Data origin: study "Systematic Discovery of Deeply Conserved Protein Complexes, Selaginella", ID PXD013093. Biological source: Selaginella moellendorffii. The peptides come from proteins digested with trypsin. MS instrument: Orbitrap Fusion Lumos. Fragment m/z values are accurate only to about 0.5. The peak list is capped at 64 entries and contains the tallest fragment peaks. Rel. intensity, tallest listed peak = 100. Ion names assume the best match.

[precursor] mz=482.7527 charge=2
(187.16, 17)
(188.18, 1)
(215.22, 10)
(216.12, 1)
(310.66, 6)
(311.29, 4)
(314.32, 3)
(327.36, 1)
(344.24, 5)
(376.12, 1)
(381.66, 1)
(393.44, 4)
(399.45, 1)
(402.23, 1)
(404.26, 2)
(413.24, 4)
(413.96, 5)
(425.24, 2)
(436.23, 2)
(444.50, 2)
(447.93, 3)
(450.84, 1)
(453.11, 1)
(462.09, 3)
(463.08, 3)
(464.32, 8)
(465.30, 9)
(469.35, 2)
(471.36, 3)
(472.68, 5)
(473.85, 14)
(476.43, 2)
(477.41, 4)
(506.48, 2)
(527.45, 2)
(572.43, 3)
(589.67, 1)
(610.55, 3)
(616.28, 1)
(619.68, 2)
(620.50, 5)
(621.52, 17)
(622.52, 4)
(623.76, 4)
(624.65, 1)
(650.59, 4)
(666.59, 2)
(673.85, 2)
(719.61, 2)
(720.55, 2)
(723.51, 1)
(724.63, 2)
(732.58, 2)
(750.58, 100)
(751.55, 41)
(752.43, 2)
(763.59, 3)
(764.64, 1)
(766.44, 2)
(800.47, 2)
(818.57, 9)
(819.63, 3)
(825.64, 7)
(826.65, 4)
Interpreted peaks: a2 at 187.16 | b2 at 215.22 | y5++ at 311.29 | b3 at 344.24 | y3 at 393.44 | p-H2O++ at 473.85 | y4 at 506.48 | b5 at 572.43 | y5 at 621.52 | y5 13C at 622.52 | y6 at 750.58 | y6 13C at 751.55 | b7 at 818.57 | b7 13C at 819.63
Match: DVEDIFVK
Chance of being right: 99%
Not ruled out: n/a
Chemical formula: C44H69N9O15
Monoisotopic mass: 963.4913 Da
Error: -0.5 ppm
Explained intensity: 64%
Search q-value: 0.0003